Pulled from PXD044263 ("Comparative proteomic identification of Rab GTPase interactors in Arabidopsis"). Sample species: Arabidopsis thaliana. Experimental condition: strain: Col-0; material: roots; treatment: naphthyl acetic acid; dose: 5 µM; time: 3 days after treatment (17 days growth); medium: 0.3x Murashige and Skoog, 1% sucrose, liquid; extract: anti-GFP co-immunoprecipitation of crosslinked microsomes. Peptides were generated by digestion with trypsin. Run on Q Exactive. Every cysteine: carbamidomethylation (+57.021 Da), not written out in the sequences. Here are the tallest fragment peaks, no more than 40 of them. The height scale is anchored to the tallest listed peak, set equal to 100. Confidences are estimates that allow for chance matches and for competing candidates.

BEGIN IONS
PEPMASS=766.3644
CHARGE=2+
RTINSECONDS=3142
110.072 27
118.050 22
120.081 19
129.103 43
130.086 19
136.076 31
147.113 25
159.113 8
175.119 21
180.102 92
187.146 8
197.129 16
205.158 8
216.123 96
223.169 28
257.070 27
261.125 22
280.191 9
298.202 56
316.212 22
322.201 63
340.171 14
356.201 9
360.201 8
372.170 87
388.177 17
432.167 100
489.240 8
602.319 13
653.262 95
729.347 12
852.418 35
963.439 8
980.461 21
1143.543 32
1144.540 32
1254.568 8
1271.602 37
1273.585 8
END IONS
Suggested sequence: IM[+15.9949]QYQSYIEQGR
Certainty: 0.99
Modifications: oxidation on M2; Calculated monoisotopic mass: 1530.7137 Da; Precursor mass error: +0.4 ppm; Share of listed intensity explained: 24%; Bonds covered: 8 of 11; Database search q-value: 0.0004
Peak assignments:
175.119: y1
360.201: y3
489.240: y4
602.319: y5
852.418: y7
980.461: y8
1143.543: y9
1271.602: y10
261.125: b2
963.439: y8-NH3
1254.568: y10-NH3
197.129: b2-CH4SO
136.076: imm. Y
1144.540: y9 isotope